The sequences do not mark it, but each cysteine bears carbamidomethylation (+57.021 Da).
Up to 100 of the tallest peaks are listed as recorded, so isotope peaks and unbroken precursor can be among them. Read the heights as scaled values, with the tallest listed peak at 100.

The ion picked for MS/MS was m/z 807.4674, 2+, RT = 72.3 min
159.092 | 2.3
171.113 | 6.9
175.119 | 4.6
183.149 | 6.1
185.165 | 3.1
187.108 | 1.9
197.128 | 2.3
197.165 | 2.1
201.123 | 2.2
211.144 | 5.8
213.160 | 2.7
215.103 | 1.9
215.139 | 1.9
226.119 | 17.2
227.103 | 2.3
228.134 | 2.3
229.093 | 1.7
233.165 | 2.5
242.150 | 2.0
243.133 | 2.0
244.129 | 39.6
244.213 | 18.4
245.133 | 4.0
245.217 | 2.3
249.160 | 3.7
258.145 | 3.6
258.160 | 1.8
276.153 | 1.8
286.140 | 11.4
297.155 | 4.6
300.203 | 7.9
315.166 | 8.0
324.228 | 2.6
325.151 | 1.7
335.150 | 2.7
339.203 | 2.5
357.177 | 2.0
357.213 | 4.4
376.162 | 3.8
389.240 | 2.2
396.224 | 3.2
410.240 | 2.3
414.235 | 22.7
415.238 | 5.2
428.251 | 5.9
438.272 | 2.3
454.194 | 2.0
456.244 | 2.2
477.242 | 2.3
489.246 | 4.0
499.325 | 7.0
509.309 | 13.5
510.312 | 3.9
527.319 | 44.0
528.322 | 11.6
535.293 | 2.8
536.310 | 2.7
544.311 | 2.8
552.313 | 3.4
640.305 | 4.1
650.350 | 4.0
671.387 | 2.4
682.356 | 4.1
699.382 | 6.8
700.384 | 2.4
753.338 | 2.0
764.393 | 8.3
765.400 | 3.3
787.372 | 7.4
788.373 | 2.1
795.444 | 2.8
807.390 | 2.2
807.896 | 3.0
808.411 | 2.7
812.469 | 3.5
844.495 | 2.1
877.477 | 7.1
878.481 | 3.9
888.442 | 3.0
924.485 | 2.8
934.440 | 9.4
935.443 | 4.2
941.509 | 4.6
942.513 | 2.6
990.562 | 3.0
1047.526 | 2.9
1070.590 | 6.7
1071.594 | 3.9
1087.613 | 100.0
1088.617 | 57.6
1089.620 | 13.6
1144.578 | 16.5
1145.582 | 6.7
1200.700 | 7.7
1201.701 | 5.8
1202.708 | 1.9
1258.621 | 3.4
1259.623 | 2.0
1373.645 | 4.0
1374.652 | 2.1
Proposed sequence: VADKIPIINNFLEK
Probability: 99%
Modifications: none
Molecular formula: C75H124N18O21
Error: +0.9 ppm
Taxon: Entamoeba histolytica
Marked peaks: 276.153: y2 +EK, 389.240: y3 +L, 536.310: y4 +F, 650.350: y5 +N, 764.393: y6 +N, 877.477: y7 +I, 990.562: y8 +I, 1087.613: y9 +P, 544.311: y9++, 1200.700: y10 +I, 171.113: b2 +VA, 286.140: b3 +D, 414.235: b4 +K, 527.319: b5 +I, 1070.590: y9-NH3, 396.224: b4-H2O, 509.309: b5-H2O, 258.145: a3, 499.325: a5, 183.149: int IP-CO, 211.144: int IP, 215.139: int LE-CO, 228.134: int IN, 229.093: int NN, 243.133: int LE, 244.129: int DK, 315.166: int ADK, 324.228: int IPI, 357.213: int DKI, 376.162: int NNF, 428.251: int ADKI, 438.272: int PIIN, 489.246: int INNF, 552.313: int PIINN, 699.382: int PIINNF, 245.133: int DK M+1, 415.238: b4 M+1, 510.312: b5-H2O M+1, 528.322: b5 M+1, 700.384: int PIINNF M+1, 765.400: y6 M+1, 878.481: y7 M+1, 1071.594: y9-NH3 M+1, 1088.617: y9 M+1, 1089.620: y9 M+2, 1201.701: y10 M+1, 1202.708: y10 M+2

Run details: In terms of species, the sample is from Entamoeba histolytica HM-1:IMSS. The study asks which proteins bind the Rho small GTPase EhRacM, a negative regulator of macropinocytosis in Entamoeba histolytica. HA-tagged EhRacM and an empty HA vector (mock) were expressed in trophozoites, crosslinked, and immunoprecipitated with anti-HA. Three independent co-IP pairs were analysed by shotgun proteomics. Conditions of this sample: strain: HM-1:IMSS; material: trophozoites; genotype: empty vector (pEhEx-HA mock); treatment: DSP crosslinking; medium: BIS medium; extract: anti-HA co-immunoprecipitation eluate. The digesting enzyme was trypsin. Data were collected on Orbitrap Fusion Lumos.